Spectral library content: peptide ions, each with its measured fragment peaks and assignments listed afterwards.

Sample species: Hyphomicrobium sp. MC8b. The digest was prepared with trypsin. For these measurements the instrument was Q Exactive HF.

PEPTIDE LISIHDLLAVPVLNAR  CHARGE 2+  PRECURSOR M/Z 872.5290
120.081	26	?
129.102	81	?
130.086	10	?
136.076	16	?
147.113	17	?
157.134	5	int LA-CO
159.092	20	?
171.112	5	int AV
173.129	15	int IS-CO
175.119	27	y1
178.135	5	?
183.113	6	int IS-H2O
185.130	5	int LA
186.088	5	int NA
187.072	5	?
187.107	4	?
197.129	13	int VP
199.181	27	a2
200.140	11	int LN-CO
201.123	11	int IS
213.139	12	?
219.150	11	?
227.174	33	b2
228.134	5	int LN
229.118	5	int DL
243.135	7	?
246.157	5	y2
247.143	15	?
251.151	17	int IH
253.094	37	int HD
296.196	36	b3-H2O
300.156	12	?
314.208	27	b3
338.181	6	int SIH
342.204	5	int DLL
348.165	12	?
366.178	27	int IHD
409.282	5	b4-H2O
416.218	19	?
451.267	7	int ISIH
453.209	17	int SIHD
473.282	6	y4
479.268	6	?
536.360	7	a5
550.297	14	?
564.351	10	b5
566.295	19	?
634.289	6	?
652.377	17	y6-NH3
659.380	11	y12^2
669.405	99	y6
679.379	39	b6
750.409	7	?
768.477	36	y7
792.458	17	b7
839.511	100	y8
952.594	83	y9
976.581	11	b9
1065.678	79	y10
1068.588	4	?
1180.706	99	y11
1217.647	5	?
1317.760	64	y12
1517.868	14	y14
Confidence: 99%

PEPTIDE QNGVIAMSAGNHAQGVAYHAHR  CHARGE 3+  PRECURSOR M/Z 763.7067
175.119	50	y1
213.139	24	?
225.097	18	b2-H2O
226.080	17	b2-NH3
243.109	23	b2
283.102	23	b3-NH3
300.130	25	b3
312.177	21	y2
336.167	100	?
337.152	49	?
354.176	24	?
382.172	58	b4-NH3
383.215	23	y3
500.246	15	?
520.270	25	y4
623.807	24	y11^2
683.336	20	y5
754.375	62	y6
788.888	23	?
889.412	21	y17^2
910.461	69	y8
945.957	17	y18^2
1025.490	19	b11-H2O
1038.513	60	y9
1109.555	79	y10
1246.606	18	y11
Confidence: 99%

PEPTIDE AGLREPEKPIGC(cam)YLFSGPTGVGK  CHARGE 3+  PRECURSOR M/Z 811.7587
173.129	17	?
175.119	27	?
181.097	6	?
183.149	68	int PI-CO
185.128	7	?
186.124	18	y2-H2O
200.141	6	?
201.123	10	?
204.135	59	y2
211.144	16	int PI
212.400	27	?
218.060	6	int GC(cam)
223.108	17	?
235.144	17	?
238.120	10	int GPT-H2O
240.134	10	int EK-H2O
251.103	29	?
256.129	9	int GPT
258.146	6	int EK
268.166	10	int PIG
290.112	6	?
296.107	7	?
303.203	17	y3
304.162	23	b6-NH3^2
337.186	6	?
360.225	24	y4
364.191	35	?
381.123	9	int GC(cam)Y
398.250	26	b4
428.197	18	int PIGC(cam)
435.227	20	?
461.269	6	y5
489.771	9	b9^2
494.204	7	int IGC(cam)Y
499.303	10	?
527.295	35	b5
532.319	7	?
558.324	28	y6
615.346	39	y7
624.348	8	b6
654.841	7	b12^2
702.375	52	y8
704.356	6	?
725.392	21	a7
736.370	10	b13^2
753.391	84	b7
770.418	57	?
795.480	8	?
849.448	45	y9
881.482	100	b8
938.490	18	?
942.456	23	?
943.453	44	?
949.486	7	?
962.526	27	y10
1006.451	19	?
1007.445	37	?
1008.467	9	?
1025.502	77	?
1089.500	56	?
1125.601	18	y11
1285.623	6	y12
1342.645	28	y13
1753.496	6	?
Confidence: 99%